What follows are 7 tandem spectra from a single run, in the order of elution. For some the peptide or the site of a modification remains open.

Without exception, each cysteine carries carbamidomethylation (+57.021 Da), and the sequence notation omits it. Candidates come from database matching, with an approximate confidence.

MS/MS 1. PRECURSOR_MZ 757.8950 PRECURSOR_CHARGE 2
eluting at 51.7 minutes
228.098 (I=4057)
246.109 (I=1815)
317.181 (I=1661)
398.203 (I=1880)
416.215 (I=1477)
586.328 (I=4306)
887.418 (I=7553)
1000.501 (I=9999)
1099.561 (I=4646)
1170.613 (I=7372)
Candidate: TSGVAVIEGN[Deamidated]NPSLR 85% or anything else 15%
Fragment matches:
228.098 b3-H2O
246.109 b3
398.203 b5-H2O
416.215 b5
586.328 y5
887.418 y8
1000.501 y9
1099.561 y10
1170.613 y11

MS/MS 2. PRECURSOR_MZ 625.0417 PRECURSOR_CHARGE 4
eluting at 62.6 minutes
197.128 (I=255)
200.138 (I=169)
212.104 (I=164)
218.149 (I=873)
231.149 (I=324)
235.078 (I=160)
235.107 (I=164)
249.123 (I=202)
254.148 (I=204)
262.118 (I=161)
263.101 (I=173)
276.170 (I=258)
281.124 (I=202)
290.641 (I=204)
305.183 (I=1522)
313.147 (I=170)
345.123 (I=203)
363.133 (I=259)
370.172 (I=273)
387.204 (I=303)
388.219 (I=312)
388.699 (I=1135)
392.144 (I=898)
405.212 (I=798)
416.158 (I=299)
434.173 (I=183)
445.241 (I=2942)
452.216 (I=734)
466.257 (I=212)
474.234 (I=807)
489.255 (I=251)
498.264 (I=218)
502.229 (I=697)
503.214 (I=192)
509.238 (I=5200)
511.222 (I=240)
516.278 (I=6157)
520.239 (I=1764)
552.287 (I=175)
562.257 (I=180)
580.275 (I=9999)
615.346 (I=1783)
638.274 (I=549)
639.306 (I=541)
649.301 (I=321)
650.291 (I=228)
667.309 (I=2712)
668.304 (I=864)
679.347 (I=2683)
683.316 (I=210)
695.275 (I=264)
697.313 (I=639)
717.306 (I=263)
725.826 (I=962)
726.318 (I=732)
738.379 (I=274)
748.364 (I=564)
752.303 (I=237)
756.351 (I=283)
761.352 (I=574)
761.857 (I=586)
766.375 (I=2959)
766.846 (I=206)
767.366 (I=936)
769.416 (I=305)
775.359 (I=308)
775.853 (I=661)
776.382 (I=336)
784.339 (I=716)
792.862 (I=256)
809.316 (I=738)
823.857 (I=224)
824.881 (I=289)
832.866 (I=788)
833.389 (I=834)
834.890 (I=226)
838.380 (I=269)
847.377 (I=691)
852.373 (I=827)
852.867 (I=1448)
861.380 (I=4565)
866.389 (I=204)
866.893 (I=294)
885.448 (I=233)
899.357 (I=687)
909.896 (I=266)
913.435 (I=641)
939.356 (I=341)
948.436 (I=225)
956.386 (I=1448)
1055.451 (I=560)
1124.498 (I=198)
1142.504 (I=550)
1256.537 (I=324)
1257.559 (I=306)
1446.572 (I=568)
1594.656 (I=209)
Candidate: KFEDFVFNDNHGVN[Deamidated]GPVAGM[Oxidation]SAK 85% or anything else 15%
Fragment matches:
197.128 int PV
200.138 y2-H2O
218.149 y2
235.107 int DF-CO
254.148 int GPV
262.118 int FN
263.101 int DF
276.170 b2
290.641 y6^2
305.183 y3
363.133 int AGM[Oxidation]S
387.204 b3-H2O
388.219 y4-CH4SO
388.699 y8^2
392.144 int FED
405.212 b3
445.241 y5-CH4SO
452.216 y4
502.229 b4-H2O
503.214 b4-NH3
509.238 y5
516.278 y6-CH4SO
520.239 b4
562.257 y6-H2O
580.275 y6
615.346 y7-CH4SO
649.301 b5-H2O
650.291 b5-NH3
667.309 b5
679.347 y7
697.313 b11^2
717.306 b12-NH3^2
725.826 b12^2
738.379 a6
748.364 b6-H2O
766.375 b6
766.846 b13-NH3^2
769.416 y9-CH4SO
775.359 b13^2
776.382 y8
784.339 b22^3
792.862 y16^2
823.857 b14-H2O^2
832.866 b14^2
852.373 b15-H2O^2
852.867 b15-NH3^2
861.380 b15^2
866.389 y17^2
866.893 y17^2+i
885.448 a7
909.896 b16^2
913.435 b7
948.436 y10
1124.498 b9-H2O
1142.504 b9
1256.537 b10

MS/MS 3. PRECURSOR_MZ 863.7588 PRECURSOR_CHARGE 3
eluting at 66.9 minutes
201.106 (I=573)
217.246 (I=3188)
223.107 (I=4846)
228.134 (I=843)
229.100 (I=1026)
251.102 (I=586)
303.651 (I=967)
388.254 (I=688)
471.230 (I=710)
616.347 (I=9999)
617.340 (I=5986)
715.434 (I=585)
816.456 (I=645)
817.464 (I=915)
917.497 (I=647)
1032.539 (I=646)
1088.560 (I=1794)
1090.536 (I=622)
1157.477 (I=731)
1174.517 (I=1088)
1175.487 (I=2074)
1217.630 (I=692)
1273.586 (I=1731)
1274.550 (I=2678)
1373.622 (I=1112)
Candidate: SYN[Deamidated]DIAGHSTQVVQGNTTVPMLQK 55% or SYNDIAGHSTQ[Deamidated]VVQGNTTVPMLQK 30% or anything else 15%
Positional isomers that this scan does not fully resolve.
Fragment matches for the leading candidate:
223.107 a2
228.134 int QV
229.100 int PM
251.102 b2
388.254 y3
616.347 y5
816.456 y7
917.497 y8
1088.560 y10
1157.477 b11-H2O
1175.487 b11
1274.550 b12
1373.622 b13

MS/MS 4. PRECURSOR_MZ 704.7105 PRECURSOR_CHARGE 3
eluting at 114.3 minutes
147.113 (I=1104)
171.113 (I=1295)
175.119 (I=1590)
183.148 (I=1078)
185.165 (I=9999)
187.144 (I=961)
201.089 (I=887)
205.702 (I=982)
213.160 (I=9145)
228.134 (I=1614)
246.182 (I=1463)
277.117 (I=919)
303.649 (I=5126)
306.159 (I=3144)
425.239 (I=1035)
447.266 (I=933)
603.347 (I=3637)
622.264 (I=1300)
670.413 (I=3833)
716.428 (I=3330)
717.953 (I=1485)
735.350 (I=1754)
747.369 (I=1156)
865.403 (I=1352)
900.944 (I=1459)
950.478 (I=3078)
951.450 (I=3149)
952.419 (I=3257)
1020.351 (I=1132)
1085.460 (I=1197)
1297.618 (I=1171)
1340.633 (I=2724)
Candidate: VLVAEFINGSMNVIGVSNVK + a sodium ion in place of a proton (+21.982 Da) (site open) 40% or anything else 60%
Fragment matches:
147.113 y1
171.113 int VA
185.165 a2
213.160 b2
228.134 int IN
246.182 y2
603.347 y6
716.428 y7
900.944 y17^2
950.478 y18^2
1297.618 b12

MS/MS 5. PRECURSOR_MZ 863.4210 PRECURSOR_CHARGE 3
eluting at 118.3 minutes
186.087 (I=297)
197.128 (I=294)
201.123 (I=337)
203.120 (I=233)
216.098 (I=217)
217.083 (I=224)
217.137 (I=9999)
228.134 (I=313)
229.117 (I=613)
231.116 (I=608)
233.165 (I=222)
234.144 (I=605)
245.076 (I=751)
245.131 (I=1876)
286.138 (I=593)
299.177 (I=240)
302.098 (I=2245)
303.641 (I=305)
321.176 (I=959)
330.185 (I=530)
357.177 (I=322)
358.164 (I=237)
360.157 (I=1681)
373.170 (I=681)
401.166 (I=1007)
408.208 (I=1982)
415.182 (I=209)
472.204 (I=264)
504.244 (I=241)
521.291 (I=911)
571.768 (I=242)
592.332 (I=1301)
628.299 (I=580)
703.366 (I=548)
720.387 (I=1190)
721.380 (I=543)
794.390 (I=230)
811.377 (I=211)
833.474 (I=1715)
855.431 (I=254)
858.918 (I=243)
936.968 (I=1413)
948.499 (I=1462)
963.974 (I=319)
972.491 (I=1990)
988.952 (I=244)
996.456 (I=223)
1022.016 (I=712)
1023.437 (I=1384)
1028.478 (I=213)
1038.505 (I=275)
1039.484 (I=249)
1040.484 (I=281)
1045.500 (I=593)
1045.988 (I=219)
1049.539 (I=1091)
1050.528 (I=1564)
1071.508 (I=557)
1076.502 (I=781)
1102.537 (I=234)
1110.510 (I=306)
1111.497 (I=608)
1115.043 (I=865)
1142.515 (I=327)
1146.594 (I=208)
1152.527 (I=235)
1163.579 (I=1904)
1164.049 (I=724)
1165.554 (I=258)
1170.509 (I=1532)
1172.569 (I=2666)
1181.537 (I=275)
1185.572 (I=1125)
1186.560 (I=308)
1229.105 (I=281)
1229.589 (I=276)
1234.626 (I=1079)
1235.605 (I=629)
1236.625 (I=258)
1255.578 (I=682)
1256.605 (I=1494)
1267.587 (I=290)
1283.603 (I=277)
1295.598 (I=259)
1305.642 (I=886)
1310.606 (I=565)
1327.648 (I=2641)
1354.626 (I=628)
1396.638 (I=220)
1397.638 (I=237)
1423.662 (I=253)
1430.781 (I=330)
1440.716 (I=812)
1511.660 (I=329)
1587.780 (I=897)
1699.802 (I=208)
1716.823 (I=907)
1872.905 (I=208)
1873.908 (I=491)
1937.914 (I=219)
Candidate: MIDEGVAGVEFIAANTDIQALSSSK plus a sodium ion in place of a proton (+21.982 Da), site not determined 90%
Fragment matches:
186.087 int AN
201.123 int LS
216.098 int NT
217.083 int TD
217.137 a2
228.134 int GVA
229.117 int ID
234.144 y2
245.076 int DE
245.131 b2
286.138 int EGV
302.098 int DEG
321.176 y3
357.177 int DIQ
360.157 b3
401.166 int DEGV
408.208 y4
415.182 int IDEG
521.291 y5
592.332 y6
703.366 y7-NH3
720.387 y7
833.474 y8
858.918 y16^2
936.968 y18^2
948.499 y9
963.974 y19-NH3^2
972.491 y19^2
1022.016 y20^2
1023.437 b10
1049.539 y10
1050.528 y21^2
1115.043 y22^2
1142.515 a11
1163.579 y11
1164.049 y23-NH3^2
1170.509 b11
1172.569 y23^2
1229.105 y24^2
1234.626 y12
1283.603 b12
1305.642 y13
1354.626 b13
1699.802 y16-NH3
1716.823 y16
1872.905 y18

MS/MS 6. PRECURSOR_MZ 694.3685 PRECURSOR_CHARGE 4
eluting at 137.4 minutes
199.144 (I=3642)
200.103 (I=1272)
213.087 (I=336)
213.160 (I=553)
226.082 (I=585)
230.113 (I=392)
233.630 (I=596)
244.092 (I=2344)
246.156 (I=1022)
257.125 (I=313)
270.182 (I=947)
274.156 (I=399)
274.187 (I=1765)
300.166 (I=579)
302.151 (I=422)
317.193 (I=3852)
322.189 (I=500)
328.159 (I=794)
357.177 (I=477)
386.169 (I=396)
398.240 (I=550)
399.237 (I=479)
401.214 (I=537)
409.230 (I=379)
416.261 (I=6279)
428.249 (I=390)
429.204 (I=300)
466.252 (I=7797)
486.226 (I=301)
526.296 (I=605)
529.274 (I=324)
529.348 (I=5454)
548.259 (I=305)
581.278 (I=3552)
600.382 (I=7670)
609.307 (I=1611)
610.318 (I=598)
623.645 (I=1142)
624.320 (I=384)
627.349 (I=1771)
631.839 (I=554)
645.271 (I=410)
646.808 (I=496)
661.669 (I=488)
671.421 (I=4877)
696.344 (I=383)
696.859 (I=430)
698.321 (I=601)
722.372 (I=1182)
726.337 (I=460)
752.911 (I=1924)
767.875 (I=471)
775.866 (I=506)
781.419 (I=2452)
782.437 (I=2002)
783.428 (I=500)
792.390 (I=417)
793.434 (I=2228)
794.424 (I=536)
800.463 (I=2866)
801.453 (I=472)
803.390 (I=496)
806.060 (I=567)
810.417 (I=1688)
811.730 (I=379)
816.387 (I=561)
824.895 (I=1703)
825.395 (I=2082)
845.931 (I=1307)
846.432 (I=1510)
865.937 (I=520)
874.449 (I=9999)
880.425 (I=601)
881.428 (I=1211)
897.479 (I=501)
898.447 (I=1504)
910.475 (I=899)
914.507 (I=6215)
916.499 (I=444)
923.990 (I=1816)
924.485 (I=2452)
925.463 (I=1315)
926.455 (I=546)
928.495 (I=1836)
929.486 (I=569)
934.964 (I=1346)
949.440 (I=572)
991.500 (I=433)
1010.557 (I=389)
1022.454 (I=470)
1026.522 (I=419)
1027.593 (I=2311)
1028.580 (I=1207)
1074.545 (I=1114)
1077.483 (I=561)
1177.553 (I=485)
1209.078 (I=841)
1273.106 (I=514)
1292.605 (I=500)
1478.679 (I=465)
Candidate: VVAQQTPGFVGADLENVLNEAALVAAR and a sodium ion in place of a proton (+21.982 Da), position not fixed by the fragments 90%
Fragment matches:
199.144 b2
200.103 int AQ
213.160 int VL
226.082 int EN-H2O
230.113 int QT
244.092 int EN
246.156 y2
257.125 int QQ
270.182 b3
300.166 y3-NH3
302.151 int PGF
317.193 y3
328.159 int AQQ
357.177 int LEN
386.169 int NEAA
398.240 b4
399.237 y4-NH3
416.261 y4
526.296 b5
529.274 int PGFVGA
529.348 y5
600.382 y6
610.318 b6-NH3
627.349 b6
671.421 y7
781.419 b8
783.428 y8-NH3
800.463 y8
810.417 y15^2
845.931 y16^2
846.432 y16^2+i
865.937 y17-NH3^2
874.449 y17^2
897.479 y9-NH3
910.475 b9-H2O
914.507 y9
923.990 y18^2
924.485 y18^2+i
928.495 b9
1010.557 y10-NH3
1027.593 y10
1074.545 y21^2
1292.605 b13

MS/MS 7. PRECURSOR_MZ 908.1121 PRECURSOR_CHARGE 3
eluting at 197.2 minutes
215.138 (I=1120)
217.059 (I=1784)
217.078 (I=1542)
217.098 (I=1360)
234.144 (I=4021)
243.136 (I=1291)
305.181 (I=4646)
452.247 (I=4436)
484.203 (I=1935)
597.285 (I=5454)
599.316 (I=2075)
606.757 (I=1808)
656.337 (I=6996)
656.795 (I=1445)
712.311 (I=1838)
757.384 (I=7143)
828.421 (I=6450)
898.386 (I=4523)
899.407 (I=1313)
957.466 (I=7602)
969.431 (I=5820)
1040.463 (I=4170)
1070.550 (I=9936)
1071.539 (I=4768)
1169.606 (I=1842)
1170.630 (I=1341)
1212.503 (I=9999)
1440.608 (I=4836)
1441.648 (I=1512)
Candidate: no peptide assigned

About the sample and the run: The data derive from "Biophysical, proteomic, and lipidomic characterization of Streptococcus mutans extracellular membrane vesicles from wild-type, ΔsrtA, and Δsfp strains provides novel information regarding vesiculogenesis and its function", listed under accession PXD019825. The specimen is from Streptococcus mutans serotype C. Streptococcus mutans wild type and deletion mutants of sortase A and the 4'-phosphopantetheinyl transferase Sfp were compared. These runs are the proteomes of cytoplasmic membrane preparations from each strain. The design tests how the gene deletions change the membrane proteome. Recorded for this sample: material: cytoplasmic membrane; medium: Terleckyj defined medium; genotype: sfp deletion. Enzymatic digestion was performed using trypsin. Instrument = Q Exactive HF.